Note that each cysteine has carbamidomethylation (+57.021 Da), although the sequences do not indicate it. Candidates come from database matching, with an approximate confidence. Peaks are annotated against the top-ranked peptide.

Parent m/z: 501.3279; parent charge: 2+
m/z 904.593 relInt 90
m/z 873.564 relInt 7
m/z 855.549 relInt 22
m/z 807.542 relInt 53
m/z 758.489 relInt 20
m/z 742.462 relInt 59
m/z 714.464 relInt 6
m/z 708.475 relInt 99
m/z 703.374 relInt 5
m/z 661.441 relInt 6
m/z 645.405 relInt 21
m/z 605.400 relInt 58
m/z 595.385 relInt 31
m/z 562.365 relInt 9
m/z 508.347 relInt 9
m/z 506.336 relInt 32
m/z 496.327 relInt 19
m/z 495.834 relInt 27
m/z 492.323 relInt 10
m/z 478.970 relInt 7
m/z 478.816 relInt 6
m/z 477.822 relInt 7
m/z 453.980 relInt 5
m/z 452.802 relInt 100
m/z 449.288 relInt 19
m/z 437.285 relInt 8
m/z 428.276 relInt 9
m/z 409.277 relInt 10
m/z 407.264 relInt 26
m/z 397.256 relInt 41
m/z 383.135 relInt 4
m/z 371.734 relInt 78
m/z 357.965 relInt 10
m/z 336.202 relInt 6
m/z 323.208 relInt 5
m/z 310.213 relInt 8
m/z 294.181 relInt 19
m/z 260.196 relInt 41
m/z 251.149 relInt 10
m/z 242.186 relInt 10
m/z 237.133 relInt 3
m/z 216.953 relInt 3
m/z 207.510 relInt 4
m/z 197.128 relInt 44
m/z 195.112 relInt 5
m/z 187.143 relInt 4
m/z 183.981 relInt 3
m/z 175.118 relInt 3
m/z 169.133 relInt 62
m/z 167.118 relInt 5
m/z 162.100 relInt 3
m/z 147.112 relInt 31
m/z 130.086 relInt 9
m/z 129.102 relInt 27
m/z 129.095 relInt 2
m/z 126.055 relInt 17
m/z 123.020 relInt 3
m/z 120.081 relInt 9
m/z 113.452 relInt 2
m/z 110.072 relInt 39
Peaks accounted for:
452.802  y_8++
708.475  y_6
904.593  y_8
371.734  b_7++
169.133  int(PV-CO)
742.462  b_7
605.400  b_6
807.542  y_7
197.128  int(PV)
397.256  y_3
260.196  y_2
110.072  H immonium
506.336  b_5
147.112  y_1
129.102  y_1-H2O
407.264  b_4
855.549  b_8
645.405  int(PVLVVH)
449.288  int(LVVH)
294.181  b_3
496.327  y_4
251.149  int(HL)
242.186  y_2-H2O
409.277  int(PVLV)
492.323  prec-H2O++
428.276  b_8++
130.086  y_1-NH3
508.347  int(PVLVV)
310.213  int(PVL)
714.464  a_7
336.202  int(VVH)
167.118  a_2
195.112  b_2
237.133  int(VH)
Possible peptides:
- PPVLVVHLK - 99%
Modified residues: none; Formula: C49H84N12O10; Calculated monoisotopic mass: 1000.6433 Da; Mass error: -2.1 ppm; Bonds covered: 8 of 8; Protein: Ubiquitin carboxyl-terminal hydrolase 15 (USP15, Q9Y4E8); Position in protein: 828-836; Protein's organism: Homo sapiens; Observed mass: 1000.641 Da; Order taken from the database: none

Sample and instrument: The origin of the sample is Homo sapiens. Precursor fragmentation: HCD.